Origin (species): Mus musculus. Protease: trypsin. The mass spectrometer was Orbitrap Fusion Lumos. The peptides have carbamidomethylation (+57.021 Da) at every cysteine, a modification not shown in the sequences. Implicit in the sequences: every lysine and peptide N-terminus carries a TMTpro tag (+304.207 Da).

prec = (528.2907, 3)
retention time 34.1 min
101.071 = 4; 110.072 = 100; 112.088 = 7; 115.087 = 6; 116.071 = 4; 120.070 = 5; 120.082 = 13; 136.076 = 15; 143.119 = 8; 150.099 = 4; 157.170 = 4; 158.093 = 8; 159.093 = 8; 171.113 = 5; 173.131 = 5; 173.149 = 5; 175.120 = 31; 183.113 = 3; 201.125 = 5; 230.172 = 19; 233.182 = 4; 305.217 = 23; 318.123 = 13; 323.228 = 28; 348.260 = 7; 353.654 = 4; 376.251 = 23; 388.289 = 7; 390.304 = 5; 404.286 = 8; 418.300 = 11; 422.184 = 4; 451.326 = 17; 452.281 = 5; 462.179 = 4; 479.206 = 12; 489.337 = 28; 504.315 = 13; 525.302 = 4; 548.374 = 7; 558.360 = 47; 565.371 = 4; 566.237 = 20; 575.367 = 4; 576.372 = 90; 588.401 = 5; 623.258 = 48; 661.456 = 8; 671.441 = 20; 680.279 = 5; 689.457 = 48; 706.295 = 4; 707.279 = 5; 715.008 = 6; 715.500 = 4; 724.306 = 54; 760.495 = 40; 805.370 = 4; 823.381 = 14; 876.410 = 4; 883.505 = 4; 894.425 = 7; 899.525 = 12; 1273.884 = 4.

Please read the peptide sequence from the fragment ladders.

The precursor at m/z 528.2907, charge 3+, has a neutral mass of 1581.850 Da.

y ions: C-terminus first, starting mass water plus a proton (19.018):
y1 175.120: +156.102 = R
y3 422.184: +247.064 = possibly C(+57.02) + S
y4 479.206: +57.022 = G
y5 566.237: +87.031 = S
y6 623.258: +57.021 = G
y7 724.306: +101.048 = T
y8 823.381: +99.075 = V
y9 894.425: +71.044 = A
Difference between MH+ and the last y ion: 688.43 = a stretch of undetermined residues

b-ion series, N-terminus onward, starting at 1.007 (a proton):
b1 376.251: +375.244 = A with the terminal +304.21
b2 489.337: +113.086 = L/I
b3 576.372: +87.035 = S
b4 689.457: +113.085 = L/I
b5 760.495: +71.038 = A

Combined: ALSLAVTGSG<247.064>R. These steps give only the mass of each gap. Any L could be I.

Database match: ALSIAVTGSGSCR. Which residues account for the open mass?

247.064: SC[+57.0215], 247.063 by calculation
The whole peptide comes to 1581.847 Da, against 1581.850 measured.

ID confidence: 99%
Explained peaks:
y1 +R 175.12
y3 +SC 422.18
y4 +G 479.21
y5 +S 566.24
y6 +G 623.26
y7 +T 724.31
y8 +V 823.38
y9 +A 894.43
b1 +A 376.25
b2 +L 489.34
b3 +S 576.37
b4 +I 689.46
b5 +A 760.50
y1-NH3 158.09
y2-NH3 318.12
y4-NH3 462.18
y7-H2O 706.30
y7-NH3 707.28
y7-H2O^2 353.65
y8-H2O 805.37
y9-H2O 876.41
b3-H2O 558.36
b4-H2O 671.44
a1 348.26
a3 548.37
a4 661.46
AV-CO internal 143.12
AV internal 171.11
LS-CO internal 173.13
LS-H2O internal 183.11
LS internal 201.13
imm. R-NH3 112.09
cleaved tag 305.22